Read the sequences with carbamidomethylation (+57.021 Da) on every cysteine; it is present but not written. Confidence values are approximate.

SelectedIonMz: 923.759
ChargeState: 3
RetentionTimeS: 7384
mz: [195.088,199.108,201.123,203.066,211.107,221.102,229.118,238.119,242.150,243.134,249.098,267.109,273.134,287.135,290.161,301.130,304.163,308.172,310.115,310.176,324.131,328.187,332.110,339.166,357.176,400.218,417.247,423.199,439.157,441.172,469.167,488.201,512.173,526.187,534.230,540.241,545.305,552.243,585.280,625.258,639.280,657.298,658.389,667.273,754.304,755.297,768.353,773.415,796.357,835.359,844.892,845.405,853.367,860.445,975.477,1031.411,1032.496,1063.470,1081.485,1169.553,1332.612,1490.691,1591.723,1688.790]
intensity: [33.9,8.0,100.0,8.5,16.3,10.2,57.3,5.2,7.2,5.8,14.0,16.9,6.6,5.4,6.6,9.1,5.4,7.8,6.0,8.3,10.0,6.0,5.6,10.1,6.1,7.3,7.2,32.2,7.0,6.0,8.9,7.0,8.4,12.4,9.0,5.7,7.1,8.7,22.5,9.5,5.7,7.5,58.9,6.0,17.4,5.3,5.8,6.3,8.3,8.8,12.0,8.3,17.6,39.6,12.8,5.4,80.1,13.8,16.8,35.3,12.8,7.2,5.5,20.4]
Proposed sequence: EVVSDEHGIDPTGTYHGDSDLQLER
Certainty: 0.99
PTMs: none | Calculated monoisotopic mass: 2768.2525 Da | Matched intensity: 85% | Bonds covered: 17 of 24 | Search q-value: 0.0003 | Species: Chlamydomonas reinhardtii | Specificity: one end was not made by the enzyme | Order not shown by the fragments: E1-V2, S4-H7, I9-D10, G13-T14, E24-R25
Marked peaks: 195.088 = int HG | 199.108 = int PT | 201.123 = a2+ | 203.066 = int SD | 211.107 = b2-H2O+ | 229.118 = b2+ | 242.150 = int LQ | 243.134 = int LE | 249.098 = int EH-H2O | 267.109 = int EH | 273.134 = int YH-CO | 287.135 = y2-NH3+ | 301.130 = int YH | 304.163 = y2+ | 308.172 = int HGI | 310.115 = int HGD | 310.176 = b3-H2O+ | 324.131 = int EHG | 328.187 = b3+ | 332.110 = int SDE | 357.176 = int DLQ | 400.218 = y3-NH3+ | 417.247 = y3+ | 423.199 = int HGID | 439.157 = int DEHG | 469.167 = int SDEH | 545.305 = y4+ | 585.280 = y10++ | 657.298 = int PTGTYH | 658.389 = y5+ | 768.353 = a7+ | 773.415 = y6+ | 796.357 = b7+ | 835.359 = b8-H2O+ | 844.892 = y15++ | 853.367 = b8+ | 860.445 = y7+ | 975.477 = y8+ | 1032.496 = y9+ | 1063.470 = b10-H2O+ | 1081.485 = b10+ | 1169.553 = y10+ | 1332.612 = y11+ | 1490.691 = y13+ | 1591.723 = y14+ | 1688.790 = y15+

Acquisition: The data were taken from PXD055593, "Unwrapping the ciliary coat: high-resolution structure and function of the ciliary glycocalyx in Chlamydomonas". The sample analysed here came from Chlamydomonas reinhardtii. The sample: strain: M32; genotype: wild type; material: isolated cilia. Digestion enzyme: trypsin. Note that the data were acquired on Q Exactive HF with HCD fragmentation.